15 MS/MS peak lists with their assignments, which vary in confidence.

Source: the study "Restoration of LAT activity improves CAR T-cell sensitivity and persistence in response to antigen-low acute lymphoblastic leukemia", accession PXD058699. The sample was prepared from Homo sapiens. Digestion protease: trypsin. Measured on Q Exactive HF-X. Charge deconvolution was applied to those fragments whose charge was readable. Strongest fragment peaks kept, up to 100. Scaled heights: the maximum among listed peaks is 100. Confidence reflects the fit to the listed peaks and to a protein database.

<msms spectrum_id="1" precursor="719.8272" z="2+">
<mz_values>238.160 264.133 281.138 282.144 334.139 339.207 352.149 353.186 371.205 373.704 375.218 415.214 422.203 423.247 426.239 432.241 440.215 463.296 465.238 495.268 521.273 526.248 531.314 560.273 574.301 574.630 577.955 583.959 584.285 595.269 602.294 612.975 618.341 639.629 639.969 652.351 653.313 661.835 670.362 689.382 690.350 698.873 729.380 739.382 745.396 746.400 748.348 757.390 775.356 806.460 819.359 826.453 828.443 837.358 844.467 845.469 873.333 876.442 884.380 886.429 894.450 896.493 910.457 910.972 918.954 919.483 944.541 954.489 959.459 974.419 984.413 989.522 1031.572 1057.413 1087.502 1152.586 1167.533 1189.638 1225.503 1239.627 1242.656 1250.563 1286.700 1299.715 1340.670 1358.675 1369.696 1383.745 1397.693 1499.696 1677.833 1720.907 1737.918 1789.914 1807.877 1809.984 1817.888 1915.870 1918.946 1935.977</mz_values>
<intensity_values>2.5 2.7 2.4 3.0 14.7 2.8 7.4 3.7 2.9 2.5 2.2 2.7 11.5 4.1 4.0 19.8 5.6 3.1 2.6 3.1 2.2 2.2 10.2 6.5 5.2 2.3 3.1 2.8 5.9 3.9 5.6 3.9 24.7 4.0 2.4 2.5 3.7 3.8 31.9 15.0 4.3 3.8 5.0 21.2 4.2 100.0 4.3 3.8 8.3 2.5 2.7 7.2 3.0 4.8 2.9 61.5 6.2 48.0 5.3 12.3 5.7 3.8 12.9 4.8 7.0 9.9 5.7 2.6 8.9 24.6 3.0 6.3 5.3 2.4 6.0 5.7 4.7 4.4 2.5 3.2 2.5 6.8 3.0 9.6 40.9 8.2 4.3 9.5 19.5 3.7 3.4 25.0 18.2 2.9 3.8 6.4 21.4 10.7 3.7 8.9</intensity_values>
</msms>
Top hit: TSYLHS(+79.97)PFSTGR(+6.02) [high, 99%]
Annotation: 238.160 = y2, 334.139 = b3-H2O, 339.207 = y3, 352.149 = b3, 426.239 = y4, 465.238 = b4, 495.268 = y9-H3PO4 2+, 574.301 = a5, 584.285 = b5-H2O, 602.294 = b5, 652.351 = y6-H2O, 670.362 = y6, 739.382 = y7-H3PO4, 837.358 = y7, 876.442 = y8-H3PO4, 974.419 = y8, 989.522 = y9-H3PO4, 1087.502 = y9, 1152.586 = y10-H3PO4, 1239.627 = y11-H3PO4, 1250.563 = y10

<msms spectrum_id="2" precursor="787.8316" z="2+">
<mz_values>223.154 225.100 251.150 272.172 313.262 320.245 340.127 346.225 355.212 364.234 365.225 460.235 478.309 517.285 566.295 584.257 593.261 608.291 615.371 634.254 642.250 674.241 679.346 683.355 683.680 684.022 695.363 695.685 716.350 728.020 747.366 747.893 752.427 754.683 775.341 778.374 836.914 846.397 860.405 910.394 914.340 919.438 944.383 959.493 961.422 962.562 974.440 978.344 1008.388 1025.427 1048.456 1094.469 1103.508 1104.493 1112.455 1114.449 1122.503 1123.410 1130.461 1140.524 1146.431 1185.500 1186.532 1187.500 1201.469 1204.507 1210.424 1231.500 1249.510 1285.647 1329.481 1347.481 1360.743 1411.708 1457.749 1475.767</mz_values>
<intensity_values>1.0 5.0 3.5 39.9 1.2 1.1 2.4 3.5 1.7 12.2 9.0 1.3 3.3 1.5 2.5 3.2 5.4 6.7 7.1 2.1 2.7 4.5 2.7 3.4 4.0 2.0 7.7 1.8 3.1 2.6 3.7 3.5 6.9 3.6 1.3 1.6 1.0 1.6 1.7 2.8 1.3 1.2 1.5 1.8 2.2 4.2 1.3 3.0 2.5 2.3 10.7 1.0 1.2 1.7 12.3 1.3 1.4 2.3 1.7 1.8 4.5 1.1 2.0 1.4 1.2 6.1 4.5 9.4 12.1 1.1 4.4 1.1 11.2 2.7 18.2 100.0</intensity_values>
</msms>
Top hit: LLHSDYMNM(+15.99)T(+79.97)PR via the M+1 peak [fairly high, 90%]; LLHSDYM(+15.99)NMT(+79.97)PR via the M+1 peak [very low, 5%]
Localization is not certain.
Annotation (best match): 272.172 = y2, 340.127 = internal HSD, 346.225 = b3-H2O, 355.212 = y3-H3PO4, 364.234 = b3, 566.295 = b5, 642.250 = y10-CH4SO 2+, 674.241 = y10 2+, 860.405 = b7, 910.394 = y7-H3PO4, 974.440 = b8, 1025.427 = y8-H3PO4, 1112.455 = y9-H3PO4, 1123.410 = y8, 1146.431 = y9-CH4SO, 1204.507 = b10-H3PO4, 1210.424 = y9, 1249.510 = y10-H3PO4, 1329.481 = y10-H2O, 1347.481 = y10

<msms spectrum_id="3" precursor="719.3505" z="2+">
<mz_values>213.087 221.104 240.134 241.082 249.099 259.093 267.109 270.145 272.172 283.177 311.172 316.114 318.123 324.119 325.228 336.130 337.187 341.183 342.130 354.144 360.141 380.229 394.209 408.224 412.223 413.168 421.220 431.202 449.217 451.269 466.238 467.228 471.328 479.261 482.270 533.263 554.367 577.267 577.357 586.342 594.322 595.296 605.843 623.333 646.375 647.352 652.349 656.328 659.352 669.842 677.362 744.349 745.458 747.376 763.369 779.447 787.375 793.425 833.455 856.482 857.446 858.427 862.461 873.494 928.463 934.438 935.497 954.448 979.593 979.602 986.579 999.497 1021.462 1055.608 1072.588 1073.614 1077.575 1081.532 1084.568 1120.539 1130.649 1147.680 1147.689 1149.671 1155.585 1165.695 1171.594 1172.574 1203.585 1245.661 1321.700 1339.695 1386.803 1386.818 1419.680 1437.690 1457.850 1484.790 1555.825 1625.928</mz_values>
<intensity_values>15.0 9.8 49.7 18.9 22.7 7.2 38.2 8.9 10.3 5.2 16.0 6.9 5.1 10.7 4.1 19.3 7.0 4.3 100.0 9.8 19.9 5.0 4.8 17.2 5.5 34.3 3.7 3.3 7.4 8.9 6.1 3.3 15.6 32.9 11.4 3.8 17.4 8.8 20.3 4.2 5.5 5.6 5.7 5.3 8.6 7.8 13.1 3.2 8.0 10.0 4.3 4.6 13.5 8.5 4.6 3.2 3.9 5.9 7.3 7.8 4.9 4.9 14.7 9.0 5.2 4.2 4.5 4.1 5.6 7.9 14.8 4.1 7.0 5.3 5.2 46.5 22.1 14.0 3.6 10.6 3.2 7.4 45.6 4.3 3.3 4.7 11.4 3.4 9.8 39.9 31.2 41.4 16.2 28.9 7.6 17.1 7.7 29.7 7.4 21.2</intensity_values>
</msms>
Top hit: EHSLQVS(+79.97)PSLEK(+4.03) [high, 99%]
Annotation: 249.099 = b2-H2O, 267.109 = b2, 336.130 = b3-H2O, 354.144 = b3, 449.217 = b4-H2O, 467.228 = b4, 577.267 = b5-H2O, 577.357 = y5, 595.296 = b11-H3PO4 2+, 605.843 = y11-H3PO4 2+, 646.375 = y6-H3PO4, 744.349 = y6, 745.458 = y7-H3PO4, 763.369 = b7-H3PO4, 873.494 = y8-H3PO4, 954.448 = y8-NH3, 986.579 = y9-H3PO4, 1073.614 = y10-H3PO4, 1084.568 = y9, 1171.594 = y10

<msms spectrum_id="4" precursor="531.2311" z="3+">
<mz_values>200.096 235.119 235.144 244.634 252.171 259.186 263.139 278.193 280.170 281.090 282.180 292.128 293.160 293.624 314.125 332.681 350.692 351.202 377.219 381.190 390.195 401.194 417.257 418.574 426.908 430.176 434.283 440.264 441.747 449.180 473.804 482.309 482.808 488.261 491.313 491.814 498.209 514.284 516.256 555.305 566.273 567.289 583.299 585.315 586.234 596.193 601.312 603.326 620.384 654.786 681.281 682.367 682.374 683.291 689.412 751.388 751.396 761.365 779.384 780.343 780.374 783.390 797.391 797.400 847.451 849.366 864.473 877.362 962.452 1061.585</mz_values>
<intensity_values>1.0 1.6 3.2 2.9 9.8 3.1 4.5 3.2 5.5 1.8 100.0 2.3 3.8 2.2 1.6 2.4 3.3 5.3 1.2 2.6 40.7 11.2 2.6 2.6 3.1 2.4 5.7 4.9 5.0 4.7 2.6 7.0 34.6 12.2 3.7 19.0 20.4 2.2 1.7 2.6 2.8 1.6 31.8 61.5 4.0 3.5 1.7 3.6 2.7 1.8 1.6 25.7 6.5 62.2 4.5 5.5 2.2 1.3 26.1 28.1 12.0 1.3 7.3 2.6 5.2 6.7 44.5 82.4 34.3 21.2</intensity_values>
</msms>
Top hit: no peptide assigned

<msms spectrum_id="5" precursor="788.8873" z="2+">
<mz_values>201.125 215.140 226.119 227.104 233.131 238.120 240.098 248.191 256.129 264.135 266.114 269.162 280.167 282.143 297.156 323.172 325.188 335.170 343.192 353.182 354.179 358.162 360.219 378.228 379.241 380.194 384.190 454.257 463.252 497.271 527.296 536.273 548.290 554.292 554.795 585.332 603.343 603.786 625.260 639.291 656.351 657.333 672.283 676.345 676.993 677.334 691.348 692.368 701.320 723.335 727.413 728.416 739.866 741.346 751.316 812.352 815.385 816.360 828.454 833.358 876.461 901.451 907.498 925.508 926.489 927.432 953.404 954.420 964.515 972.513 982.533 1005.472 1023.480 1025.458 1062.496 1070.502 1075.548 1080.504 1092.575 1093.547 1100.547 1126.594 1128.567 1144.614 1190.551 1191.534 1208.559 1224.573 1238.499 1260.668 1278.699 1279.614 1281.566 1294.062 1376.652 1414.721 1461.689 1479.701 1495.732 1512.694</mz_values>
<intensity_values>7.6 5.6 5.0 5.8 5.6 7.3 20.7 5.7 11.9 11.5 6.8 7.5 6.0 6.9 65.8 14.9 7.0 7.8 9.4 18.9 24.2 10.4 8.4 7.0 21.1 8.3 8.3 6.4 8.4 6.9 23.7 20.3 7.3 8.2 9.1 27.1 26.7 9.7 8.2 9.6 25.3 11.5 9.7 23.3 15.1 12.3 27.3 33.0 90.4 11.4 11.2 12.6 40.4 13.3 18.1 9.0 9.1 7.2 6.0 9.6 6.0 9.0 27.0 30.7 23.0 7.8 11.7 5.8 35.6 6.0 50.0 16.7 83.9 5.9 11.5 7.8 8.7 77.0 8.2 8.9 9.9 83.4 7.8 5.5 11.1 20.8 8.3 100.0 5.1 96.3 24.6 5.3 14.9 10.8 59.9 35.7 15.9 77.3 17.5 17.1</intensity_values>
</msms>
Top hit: LSPAQGPPQPQSS(+79.97)AK(+4.03) [medium, 65%]; LSPAQGPPQPQS(+79.97)SAK(+4.03) [very low, 35%]
Localization is not certain.
Annotation (best match): 201.125 = b2, 238.120 = internal SPA-H2O, 256.129 = internal SPA, 280.167 = b3-H2O, 297.156 = internal PAQ, 323.172 = internal PPQ, 354.179 = internal QPQ, 378.228 = y4-H3PO4, 380.194 = internal QGPP, 384.190 = internal SPAQ, 463.252 = y9-H3PO4 2+, 497.271 = b5, 536.273 = b6-H2O, 554.292 = b6, 603.343 = y6-H3PO4, 701.320 = y6, 723.335 = y14-H2O 2+, 812.352 = y7-NH3, 828.454 = y8-H3PO4, 876.461 = b9, 925.508 = y9-H3PO4, 982.533 = y10-H3PO4, 1005.472 = y9-H2O, 1023.480 = y9, 1062.496 = y10-H2O, 1080.504 = y10, 1190.551 = y11-H2O, 1191.534 = y11-NH3, 1208.559 = y11, 1278.699 = y13-H3PO4, 1279.614 = y12, 1376.652 = y13

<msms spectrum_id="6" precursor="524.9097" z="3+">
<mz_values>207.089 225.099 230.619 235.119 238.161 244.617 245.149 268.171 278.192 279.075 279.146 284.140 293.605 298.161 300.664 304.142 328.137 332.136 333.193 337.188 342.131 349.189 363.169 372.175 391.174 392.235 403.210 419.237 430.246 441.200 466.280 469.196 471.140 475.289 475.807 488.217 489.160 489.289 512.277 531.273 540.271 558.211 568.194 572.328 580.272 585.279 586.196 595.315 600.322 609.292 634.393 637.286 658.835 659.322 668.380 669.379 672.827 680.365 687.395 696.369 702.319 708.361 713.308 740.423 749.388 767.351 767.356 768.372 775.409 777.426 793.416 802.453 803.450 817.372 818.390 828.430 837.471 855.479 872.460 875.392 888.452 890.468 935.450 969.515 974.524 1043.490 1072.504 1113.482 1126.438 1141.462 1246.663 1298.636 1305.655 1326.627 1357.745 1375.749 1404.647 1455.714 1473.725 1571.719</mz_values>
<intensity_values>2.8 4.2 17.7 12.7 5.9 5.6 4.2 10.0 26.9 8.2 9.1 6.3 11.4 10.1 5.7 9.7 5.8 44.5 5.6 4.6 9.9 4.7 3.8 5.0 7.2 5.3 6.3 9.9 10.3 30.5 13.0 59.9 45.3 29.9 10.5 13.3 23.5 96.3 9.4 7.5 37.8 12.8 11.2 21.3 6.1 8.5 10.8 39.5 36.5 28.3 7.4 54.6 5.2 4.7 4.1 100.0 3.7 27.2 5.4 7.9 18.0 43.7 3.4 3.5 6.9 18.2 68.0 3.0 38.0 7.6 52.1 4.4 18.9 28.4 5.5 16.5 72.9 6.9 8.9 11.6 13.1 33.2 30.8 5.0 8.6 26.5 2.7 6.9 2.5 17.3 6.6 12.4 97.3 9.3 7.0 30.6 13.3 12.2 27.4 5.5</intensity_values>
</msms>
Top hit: HSPS(+79.97)PPPPTPTESR(+6.02) [low, 60%]; HS(+79.97)PSPPPPTPTESR(+6.02) [very low, 35%]
Localization is not certain.
Annotation (best match): 207.089 = b2-H2O, 225.099 = b2, 244.617 = b5-H3PO4 2+, 268.171 = y2, 293.605 = b5 2+, 298.161 = y5 2+, 304.142 = b3-H2O, 342.131 = b6 2+, 391.174 = b4-H3PO4, 471.140 = b4-H2O, 568.194 = b5-H2O, 585.279 = b6-H3PO4, 595.315 = y5, 696.369 = y6, 775.409 = y7-H2O, 793.416 = y7, 872.460 = y8-H2O, 890.468 = y8, 969.515 = y9-H2O

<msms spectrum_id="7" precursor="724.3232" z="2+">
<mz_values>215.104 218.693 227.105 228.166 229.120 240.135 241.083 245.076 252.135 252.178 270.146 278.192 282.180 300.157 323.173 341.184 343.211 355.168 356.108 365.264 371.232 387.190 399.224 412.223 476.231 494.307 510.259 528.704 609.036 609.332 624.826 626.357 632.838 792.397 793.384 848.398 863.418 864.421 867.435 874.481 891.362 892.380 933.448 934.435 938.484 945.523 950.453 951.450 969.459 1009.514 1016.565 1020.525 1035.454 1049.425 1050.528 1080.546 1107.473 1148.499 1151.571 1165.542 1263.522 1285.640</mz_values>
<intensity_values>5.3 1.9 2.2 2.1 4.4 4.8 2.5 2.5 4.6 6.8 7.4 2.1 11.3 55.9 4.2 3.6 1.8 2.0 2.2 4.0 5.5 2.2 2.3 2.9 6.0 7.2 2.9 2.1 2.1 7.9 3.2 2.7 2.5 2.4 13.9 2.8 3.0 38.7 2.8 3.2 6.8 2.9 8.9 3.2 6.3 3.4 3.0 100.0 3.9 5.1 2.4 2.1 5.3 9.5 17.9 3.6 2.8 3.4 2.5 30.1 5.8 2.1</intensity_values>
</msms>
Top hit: ALDVSAS(+79.97)DDEIAR(+6.02) [high, 99%]
Annotation: 215.104 = internal DV, 229.120 = internal LD, 245.076 = internal DE, 252.178 = y2, 300.157 = b3, 365.264 = y3, 371.232 = a4, 399.224 = b4, 476.231 = y9-H3PO4 2+, 494.307 = y4, 609.332 = y5, 793.384 = y7-H3PO4, 864.421 = y8-H3PO4, 891.362 = y7, 951.450 = y9-H3PO4, 1049.425 = y9, 1050.528 = y10-H3PO4, 1148.499 = y10, 1165.542 = y11-H3PO4, 1263.522 = y11

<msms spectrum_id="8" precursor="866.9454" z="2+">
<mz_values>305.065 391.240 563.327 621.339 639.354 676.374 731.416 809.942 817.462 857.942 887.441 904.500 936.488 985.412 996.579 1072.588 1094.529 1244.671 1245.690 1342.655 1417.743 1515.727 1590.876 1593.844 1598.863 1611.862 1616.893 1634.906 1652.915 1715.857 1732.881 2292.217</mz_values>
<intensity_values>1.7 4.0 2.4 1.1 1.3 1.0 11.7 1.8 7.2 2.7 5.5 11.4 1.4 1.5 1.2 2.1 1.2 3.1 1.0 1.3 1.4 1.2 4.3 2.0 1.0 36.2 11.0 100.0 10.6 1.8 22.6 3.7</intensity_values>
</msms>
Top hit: R(+6.02)IDFTPVS(+79.97)PAPSPTR(+6.02) [fairly high, 90%]
Annotation: 391.240 = b3, 563.327 = y5, 621.339 = b5-H2O, 639.354 = b5, 731.416 = y7, 817.462 = b7-H2O, 857.942 = p-H2O 2+, 904.500 = b8-H3PO4, 1072.588 = b10-H3PO4, 1094.529 = y10, 1244.671 = y12-H3PO4, 1342.655 = y12, 1732.881 = p

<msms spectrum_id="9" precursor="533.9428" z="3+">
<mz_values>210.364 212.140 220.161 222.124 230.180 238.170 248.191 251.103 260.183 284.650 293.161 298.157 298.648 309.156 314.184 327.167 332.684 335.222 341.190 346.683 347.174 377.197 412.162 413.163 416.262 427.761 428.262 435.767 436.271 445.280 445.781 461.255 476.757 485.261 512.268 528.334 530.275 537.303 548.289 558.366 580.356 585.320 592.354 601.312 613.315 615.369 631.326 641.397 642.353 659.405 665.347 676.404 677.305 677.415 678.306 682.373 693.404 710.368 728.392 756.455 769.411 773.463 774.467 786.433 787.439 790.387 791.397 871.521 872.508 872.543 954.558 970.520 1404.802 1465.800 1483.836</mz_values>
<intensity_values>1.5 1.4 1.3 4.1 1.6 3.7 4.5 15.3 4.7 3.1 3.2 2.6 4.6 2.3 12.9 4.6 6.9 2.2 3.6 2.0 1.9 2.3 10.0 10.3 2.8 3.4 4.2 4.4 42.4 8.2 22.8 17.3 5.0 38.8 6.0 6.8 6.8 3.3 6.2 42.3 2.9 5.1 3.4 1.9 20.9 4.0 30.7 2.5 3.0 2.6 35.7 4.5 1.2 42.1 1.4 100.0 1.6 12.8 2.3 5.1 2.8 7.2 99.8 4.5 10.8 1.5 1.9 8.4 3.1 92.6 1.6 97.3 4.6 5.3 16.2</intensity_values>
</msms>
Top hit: R(+6.02)PSNST(+79.97)PPPTQLSK(+4.03) [fairly high, 95%]
Annotation: 220.161 = y2-H2O, 222.124 = b4-H2O 2+, 238.170 = y2, 260.183 = b2, 309.156 = internal PTQ-H2O, 327.167 = internal PTQ, 461.255 = b4, 512.268 = b10-H3PO4 2+, 530.275 = b5-H2O, 537.303 = internal PPTQL, 548.289 = b5, 580.356 = y5, 631.326 = b6-H3PO4, 659.405 = y6-H2O, 677.415 = y6, 756.455 = y7-H2O, 774.467 = y7, 871.521 = y8, 954.558 = y9-H3PO4

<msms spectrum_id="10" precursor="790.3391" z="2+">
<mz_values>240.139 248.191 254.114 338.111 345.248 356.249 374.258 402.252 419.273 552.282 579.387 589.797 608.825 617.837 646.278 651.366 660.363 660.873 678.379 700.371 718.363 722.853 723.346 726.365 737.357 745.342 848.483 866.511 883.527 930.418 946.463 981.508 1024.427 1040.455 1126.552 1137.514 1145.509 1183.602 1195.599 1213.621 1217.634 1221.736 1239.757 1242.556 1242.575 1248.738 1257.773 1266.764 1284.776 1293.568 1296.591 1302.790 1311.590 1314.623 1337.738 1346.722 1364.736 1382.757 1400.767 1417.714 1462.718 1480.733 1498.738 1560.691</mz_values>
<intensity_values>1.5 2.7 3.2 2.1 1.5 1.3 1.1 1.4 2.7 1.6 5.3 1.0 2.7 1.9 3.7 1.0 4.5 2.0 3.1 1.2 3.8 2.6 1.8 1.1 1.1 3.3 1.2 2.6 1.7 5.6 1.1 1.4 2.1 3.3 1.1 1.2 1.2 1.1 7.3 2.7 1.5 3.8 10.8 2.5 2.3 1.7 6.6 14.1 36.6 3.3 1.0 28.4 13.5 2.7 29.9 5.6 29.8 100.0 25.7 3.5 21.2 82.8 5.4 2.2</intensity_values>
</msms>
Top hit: VAS(+79.97)PSQGQVGSSS(+79.97)PK(+4.03) [low, 60%]; VAS(+79.97)PSQGQVGS(+79.97)SSPK(+4.03) [very low, 15%]; VAS(+79.97)PSQGQVGSS(+79.97)SPK(+4.03) [very low, 15%]
Localization is not certain.
Annotation (best match): 240.139 = b3-H3PO4, 248.191 = y2, 338.111 = b3, 552.282 = b6-H3PO4, 646.278 = y6, 737.357 = b8-H3PO4, 745.342 = y7, 930.418 = y9, 1040.455 = y10-H2O, 1145.509 = y11, 1242.575 = y12, 1311.590 = y13-H3PO4

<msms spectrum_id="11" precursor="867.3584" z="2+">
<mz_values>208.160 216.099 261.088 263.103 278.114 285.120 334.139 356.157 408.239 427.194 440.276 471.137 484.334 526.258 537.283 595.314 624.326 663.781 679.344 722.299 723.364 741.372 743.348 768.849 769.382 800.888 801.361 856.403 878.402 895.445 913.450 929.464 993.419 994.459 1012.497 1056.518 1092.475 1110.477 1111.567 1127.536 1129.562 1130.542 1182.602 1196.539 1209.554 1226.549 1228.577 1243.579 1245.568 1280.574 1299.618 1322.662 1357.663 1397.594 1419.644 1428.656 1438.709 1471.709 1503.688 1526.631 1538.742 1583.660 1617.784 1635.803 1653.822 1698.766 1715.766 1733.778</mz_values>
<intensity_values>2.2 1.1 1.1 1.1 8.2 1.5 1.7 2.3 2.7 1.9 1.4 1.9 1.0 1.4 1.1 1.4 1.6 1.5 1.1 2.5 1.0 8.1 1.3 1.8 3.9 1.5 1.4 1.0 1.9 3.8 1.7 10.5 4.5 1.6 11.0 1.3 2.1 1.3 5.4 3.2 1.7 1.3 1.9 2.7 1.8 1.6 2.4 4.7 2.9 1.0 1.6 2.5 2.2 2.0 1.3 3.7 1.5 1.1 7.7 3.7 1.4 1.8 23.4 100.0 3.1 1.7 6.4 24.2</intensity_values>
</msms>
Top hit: SQS(+79.97)AAVT(+79.97)PSSTTSSTR(+6.02) [medium, 65%]; S(+79.97)QSAAVT(+79.97)PSSTTSSTR(+6.02) [very low, 20%]
Localization is not certain.
Annotation (best match): 216.099 = b2, 285.120 = b3-H3PO4, 356.157 = b4-H3PO4, 427.194 = b5-H3PO4, 526.258 = b6-H3PO4, 929.464 = y9, 1012.497 = y10-H3PO4, 1092.475 = y10-H2O, 1110.477 = y10, 1111.567 = y11-H3PO4, 1182.602 = y12-H3PO4, 1209.554 = y11, 1280.574 = y12

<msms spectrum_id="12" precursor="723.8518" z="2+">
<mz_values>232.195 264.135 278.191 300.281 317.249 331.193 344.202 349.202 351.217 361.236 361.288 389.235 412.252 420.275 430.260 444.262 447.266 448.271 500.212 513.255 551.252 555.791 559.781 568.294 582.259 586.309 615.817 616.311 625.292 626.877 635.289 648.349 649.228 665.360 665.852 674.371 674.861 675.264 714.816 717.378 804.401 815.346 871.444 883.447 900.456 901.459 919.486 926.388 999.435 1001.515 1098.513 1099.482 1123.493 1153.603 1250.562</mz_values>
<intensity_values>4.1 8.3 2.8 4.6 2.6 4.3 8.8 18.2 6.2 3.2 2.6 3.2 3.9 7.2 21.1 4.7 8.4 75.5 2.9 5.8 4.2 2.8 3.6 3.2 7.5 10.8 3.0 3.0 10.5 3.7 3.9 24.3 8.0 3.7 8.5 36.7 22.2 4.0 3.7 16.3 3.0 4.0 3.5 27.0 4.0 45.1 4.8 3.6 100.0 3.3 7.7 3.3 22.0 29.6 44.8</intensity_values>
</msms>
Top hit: SEK(+4.03)VPSS(+79.97)PAEAEK(+4.03) [fairly high, 95%]
Annotation: 232.195 = internal K(+4.03)V, 331.193 = b3-H2O, 349.202 = b3, 351.217 = y3, 361.236 = internal EK(+4.03)V, 420.275 = a4, 430.260 = b4-H2O, 448.271 = b4, 615.817 = y11 2+, 648.349 = y6, 674.861 = p-H3PO4 2+, 717.378 = y7-H3PO4, 804.401 = y8-H3PO4, 815.346 = y7, 901.459 = y9-H3PO4, 999.435 = y9, 1098.513 = y10

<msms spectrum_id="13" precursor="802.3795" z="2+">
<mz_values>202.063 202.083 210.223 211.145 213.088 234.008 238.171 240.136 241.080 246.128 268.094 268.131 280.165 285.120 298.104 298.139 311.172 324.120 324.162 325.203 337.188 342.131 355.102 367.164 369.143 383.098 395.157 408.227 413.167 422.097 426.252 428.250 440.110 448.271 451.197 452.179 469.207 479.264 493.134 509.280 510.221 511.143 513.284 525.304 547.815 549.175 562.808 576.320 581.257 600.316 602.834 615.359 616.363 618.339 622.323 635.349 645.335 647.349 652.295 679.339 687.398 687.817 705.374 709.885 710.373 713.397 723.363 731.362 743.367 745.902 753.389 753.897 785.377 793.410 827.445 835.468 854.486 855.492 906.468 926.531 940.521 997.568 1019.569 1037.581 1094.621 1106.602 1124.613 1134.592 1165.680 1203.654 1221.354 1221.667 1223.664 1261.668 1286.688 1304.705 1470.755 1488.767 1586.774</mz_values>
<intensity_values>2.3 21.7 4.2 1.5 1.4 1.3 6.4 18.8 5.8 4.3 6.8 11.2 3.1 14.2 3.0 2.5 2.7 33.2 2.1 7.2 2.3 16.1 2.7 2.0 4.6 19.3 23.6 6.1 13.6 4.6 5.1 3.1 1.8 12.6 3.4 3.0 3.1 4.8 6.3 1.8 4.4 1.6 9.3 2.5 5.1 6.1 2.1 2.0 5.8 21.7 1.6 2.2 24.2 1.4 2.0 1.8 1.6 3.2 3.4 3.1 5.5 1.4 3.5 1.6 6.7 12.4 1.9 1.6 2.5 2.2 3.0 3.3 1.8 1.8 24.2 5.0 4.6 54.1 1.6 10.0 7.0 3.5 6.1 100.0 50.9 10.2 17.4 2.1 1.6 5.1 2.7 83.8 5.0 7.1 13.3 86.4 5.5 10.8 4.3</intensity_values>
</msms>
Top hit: SNT(+79.97)PSPLNLSSTSSK(+4.03) [high, 98%]
Annotation: 202.083 = b2, 211.145 = internal PL, 238.171 = y2, 285.120 = b3-H3PO4, 325.203 = y3, 355.102 = a3, 383.098 = b3, 426.252 = y4, 428.250 = internal LNLS, 469.207 = b5-H3PO4, 513.284 = y5, 525.304 = internal PLNLS, 549.175 = b5-H2O, 562.808 = y11 2+, 600.316 = y6, 679.339 = b7-H3PO4, 713.397 = y7, 753.389 = p-H3PO4 2+, 753.897 = p-H3PO4 2+ M+1, 827.445 = y8, 906.468 = b9-H3PO4, 940.521 = y9, 1019.569 = y10-H2O, 1037.581 = y10, 1106.602 = y11-H2O, 1124.613 = y11, 1203.654 = y12-H2O, 1221.667 = y12, 1304.705 = y13-H3PO4

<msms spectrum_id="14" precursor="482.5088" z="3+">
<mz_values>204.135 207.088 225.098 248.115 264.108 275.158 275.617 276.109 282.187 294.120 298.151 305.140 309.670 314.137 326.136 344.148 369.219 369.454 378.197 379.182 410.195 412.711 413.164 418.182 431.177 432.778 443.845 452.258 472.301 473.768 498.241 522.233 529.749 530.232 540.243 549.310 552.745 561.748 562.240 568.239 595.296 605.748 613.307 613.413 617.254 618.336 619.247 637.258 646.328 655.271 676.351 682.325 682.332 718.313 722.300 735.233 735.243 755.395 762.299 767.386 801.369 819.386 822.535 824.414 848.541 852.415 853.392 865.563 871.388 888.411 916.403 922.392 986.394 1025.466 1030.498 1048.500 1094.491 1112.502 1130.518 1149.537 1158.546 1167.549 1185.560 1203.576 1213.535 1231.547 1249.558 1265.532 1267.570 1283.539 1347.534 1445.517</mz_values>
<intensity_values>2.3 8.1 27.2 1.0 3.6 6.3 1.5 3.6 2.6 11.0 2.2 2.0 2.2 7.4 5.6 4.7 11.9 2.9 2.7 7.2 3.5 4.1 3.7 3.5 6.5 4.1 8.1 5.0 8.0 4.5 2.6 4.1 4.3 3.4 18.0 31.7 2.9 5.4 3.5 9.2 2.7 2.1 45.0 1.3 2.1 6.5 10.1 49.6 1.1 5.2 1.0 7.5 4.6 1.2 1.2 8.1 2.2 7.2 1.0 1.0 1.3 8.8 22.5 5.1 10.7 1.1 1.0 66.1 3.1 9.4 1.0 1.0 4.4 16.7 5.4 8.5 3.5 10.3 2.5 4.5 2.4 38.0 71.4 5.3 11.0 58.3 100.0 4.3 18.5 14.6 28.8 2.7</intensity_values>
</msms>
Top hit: HSHS(+79.97)HS(+79.97)PM(+15.99)STR(+6.02) [fairly high, 90%]; HS(+79.97)HSHS(+79.97)PM(+15.99)STR(+6.02) [very low, 10%]
Localization is not certain.
Annotation (best match): 207.088 = b2-H2O, 225.098 = b2, 282.187 = y2, 298.151 = y5-H2O 2+, 344.148 = b3-H2O, 369.219 = y3, 410.195 = y7-H3PO4 2+, 431.177 = b4-H3PO4, 452.258 = y4-CH4SO, 498.241 = y4-H2O, 549.310 = y5-CH4SO, 568.239 = b5-H3PO4, 595.296 = y5-H2O, 605.748 = y10-H3PO4 2+, 613.307 = y5, 682.332 = y6-H3PO4, 735.233 = b6-H3PO4, 762.299 = y6-H2O, 819.386 = y7-H3PO4, 986.394 = y8-H3PO4, 1445.517 = p

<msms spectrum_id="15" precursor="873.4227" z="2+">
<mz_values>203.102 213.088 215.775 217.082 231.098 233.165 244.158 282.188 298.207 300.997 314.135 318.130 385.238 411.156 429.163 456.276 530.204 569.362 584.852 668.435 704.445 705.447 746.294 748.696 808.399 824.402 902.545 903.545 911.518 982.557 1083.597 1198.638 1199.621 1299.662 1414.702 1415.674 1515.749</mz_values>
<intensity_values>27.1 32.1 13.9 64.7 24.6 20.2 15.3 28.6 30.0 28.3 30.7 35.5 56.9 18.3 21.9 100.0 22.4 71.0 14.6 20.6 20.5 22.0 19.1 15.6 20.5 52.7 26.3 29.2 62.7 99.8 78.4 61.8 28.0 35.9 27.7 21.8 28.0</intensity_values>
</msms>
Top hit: ETTDTDTADQVIASFK(+4.03) [high, 99%]
Annotation: 203.102 = a2, 213.088 = b2-H2O, 217.082 = internal TD, 231.098 = b2, 298.207 = y2, 314.135 = b3-H2O, 318.130 = internal TTD, 385.238 = y3, 429.163 = b4-H2O, 456.276 = y4, 530.204 = b5-H2O, 569.362 = y5, 668.435 = y6, 746.294 = b7-H2O, 911.518 = y8, 982.557 = y9, 1083.597 = y10, 1198.638 = y11, 1299.662 = y12, 1414.702 = y13, 1515.749 = y14